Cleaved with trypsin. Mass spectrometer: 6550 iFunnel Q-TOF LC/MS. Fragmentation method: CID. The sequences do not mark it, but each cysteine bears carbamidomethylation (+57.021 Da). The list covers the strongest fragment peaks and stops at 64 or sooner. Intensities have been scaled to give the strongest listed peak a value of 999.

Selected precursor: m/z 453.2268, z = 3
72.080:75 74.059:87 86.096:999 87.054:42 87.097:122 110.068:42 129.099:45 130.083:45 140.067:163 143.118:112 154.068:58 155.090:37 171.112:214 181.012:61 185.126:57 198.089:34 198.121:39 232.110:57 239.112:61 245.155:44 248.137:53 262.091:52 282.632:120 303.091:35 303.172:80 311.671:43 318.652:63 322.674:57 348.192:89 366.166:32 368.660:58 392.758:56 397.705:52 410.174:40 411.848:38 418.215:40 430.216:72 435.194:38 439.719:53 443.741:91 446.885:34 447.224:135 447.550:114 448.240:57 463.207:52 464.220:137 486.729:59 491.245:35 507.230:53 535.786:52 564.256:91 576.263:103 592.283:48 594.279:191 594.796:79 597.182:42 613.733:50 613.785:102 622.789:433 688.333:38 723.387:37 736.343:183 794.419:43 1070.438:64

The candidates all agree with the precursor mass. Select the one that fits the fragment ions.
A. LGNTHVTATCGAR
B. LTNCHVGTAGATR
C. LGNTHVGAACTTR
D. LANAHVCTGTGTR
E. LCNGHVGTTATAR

A, LGNTHVTATCGAR.

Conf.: high
Annotated peaks:
72.080	immonium V
74.059	immonium T
86.096	immonium L/I
87.054	immonium N
87.097	immonium L/I isotope
143.118	a2
171.112	b2
232.110	y4^2+
239.112	int TH
282.632	y5^2+
303.172	y3
311.671	b6^2+
397.705	b8^2+
418.215	y8^2+
439.719	b9-NH3^2+
447.224	p-H2O^3+
447.550	p-NH3^3+
448.240	b9^2+
463.207	y4
486.729	y9^2+
564.256	y5
592.283	b12^2+
594.279	y11^2+
613.785	y12-H2O^2+
622.789	y12^2+
723.387	b7
736.343	y7
794.419	b8